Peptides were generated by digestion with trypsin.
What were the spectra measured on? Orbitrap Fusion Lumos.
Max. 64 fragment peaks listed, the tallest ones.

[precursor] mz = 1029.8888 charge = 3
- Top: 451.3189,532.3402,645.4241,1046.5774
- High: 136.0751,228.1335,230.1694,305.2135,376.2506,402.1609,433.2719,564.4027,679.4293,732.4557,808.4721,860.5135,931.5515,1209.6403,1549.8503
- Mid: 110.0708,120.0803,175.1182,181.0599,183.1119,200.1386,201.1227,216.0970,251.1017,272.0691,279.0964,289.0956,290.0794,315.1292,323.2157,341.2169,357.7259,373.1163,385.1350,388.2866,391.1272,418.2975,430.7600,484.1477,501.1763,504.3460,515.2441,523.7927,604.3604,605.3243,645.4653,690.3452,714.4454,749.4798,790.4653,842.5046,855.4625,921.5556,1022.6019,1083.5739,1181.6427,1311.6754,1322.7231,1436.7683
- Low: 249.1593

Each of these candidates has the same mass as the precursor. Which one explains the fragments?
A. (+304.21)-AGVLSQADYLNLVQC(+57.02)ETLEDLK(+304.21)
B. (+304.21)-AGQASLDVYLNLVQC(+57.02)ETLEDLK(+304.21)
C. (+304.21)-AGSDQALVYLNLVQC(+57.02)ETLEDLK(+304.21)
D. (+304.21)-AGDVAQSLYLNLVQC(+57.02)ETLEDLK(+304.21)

Choice A, (+304.21)-AGVLSQADYLNLVQC(+57.02)ETLEDLK(+304.21). Ion matches (b and y): 19 for A, 14 for B, 14 for C and 14 for D.

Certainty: very high
Fragment matches: 1046.5774 b8; 645.4241 b4; 532.3402 b3; 451.3189 y1; 564.4027 y2; 732.4557 b5; 136.0751 imm(Y); 931.5515 b7; 1209.6403 b9; 808.4721 y4; 860.5135 b6; 679.4293 y3; 376.2506 b1; 402.1609 internal SQAD; 305.2135 whole tag; 228.1335 internal LN; 433.2719 b2; 1549.8503 b12; 1022.6019 y6; 842.5046 b6-H2O; 272.0691 internal C(+57.02)E-H2O; 1436.7683 b11; 216.0970 internal SQ; 921.5556 y5; 1322.7231 b10; 504.3460 a3; 1311.6754 y8; 315.1292 internal QAD; 714.4454 b5-H2O; 373.1163 internal C(+57.02)ET-H2O; 200.1386 internal LN-CO; 290.0794 internal C(+57.02)E; 1181.6427 a9; 391.1272 internal C(+57.02)ET; 289.0956 internal QC(+57.02); 251.1017 internal DY-CO; 341.2169 internal LNL; 790.4653 y4-H2O; 201.1227 internal LS; 183.1119 internal LS-H2O; 279.0964 internal DY